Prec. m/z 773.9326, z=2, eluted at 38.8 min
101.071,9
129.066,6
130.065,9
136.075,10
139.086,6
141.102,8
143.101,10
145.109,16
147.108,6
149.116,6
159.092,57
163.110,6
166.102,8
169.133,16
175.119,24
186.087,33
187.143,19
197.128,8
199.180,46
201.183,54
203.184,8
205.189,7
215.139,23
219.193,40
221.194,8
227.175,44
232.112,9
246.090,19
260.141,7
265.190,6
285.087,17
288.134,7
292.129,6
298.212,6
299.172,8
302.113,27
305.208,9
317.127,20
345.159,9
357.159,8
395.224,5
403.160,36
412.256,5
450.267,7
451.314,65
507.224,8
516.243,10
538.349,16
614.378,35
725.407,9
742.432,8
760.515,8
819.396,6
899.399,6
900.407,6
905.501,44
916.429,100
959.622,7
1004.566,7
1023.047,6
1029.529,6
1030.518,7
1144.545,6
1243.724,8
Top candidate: LLANMVYQYK[+304.2054]
How sure: high
Other contenders: none
Modified residues: an iTRAQ 8-plex tag on K10 | Calculated monoisotopic mass: 1545.8532 Da | Error: -1.6 ppm | Share of listed intensity explained: 31% | Cleavages seen: 8 of 9 | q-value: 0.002 | Precursor neutral mass: 1545.851 Da | Stretches of unproven order: none
Marked peaks: 101.071 [Q immonium], 136.075 [Y immonium], 199.180 [a2], 227.175 [b2], 298.212 [b3], 299.172 [internal LAN], 317.127 [internal ANM], 345.159 [internal NMV], 395.224 [b4-NH3], 412.256 [b4], 451.314 [y1], 614.378 [y2], 725.407 [y3-NH3], 742.432 [y3], 905.501 [y4], 1004.566 [y5]

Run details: The proteins had been digested by trypsin. Analysis was carried out on Q Exactive.